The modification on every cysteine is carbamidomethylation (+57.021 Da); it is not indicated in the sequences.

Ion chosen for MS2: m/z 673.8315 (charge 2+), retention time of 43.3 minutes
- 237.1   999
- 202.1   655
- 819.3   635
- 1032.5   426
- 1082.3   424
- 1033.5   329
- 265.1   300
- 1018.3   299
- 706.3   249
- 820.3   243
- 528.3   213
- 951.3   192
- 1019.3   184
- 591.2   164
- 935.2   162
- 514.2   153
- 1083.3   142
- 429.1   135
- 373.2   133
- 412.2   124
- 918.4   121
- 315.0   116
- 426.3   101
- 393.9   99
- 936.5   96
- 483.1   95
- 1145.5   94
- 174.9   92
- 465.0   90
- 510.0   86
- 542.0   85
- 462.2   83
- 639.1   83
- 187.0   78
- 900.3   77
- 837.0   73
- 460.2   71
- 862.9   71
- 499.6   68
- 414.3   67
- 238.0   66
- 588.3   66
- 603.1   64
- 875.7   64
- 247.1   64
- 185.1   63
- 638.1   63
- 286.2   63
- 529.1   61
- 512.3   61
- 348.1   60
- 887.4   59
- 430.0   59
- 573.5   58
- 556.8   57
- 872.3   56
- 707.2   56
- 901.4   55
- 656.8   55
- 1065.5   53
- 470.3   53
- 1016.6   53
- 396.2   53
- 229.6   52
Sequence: SNINVLDENSNK [firm]
Molecular formula: C54H91N17O23 | Matched intensity: 42% | Bonds covered: 8 of 11 | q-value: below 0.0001 | Precursor neutral mass: 1345.648 Da
Identified fragments: b2-NH3+ (185.1), b2+ (202.1), b3+ (315.0), y3+ (348.1), b4-NH3+ (412.2), b4+ (429.1), y4+ (462.2), b5+ (528.3), b5+ iso1 (529.1), y5+ (591.2), y6+ (706.3), y6+ iso1 (707.2), y7+ (819.3), y7+ iso1 (820.3), y8-H2O+ (900.3), y8+ (918.4), y9+ (1032.5), y9+ iso1 (1033.5), y10+ (1145.5)

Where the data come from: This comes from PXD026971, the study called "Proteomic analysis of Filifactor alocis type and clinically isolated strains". Taxon: Filifactor alocis. The sample: material: cells; medium: fastidious anaerobe agar; time: 3 days; extract: tryptic digest (PreOmics iST). Proteolysis: trypsin. Mass spectrometer Orbitrap Fusion, fragmentation HCD. Fragment tolerance: 0.5 m/z.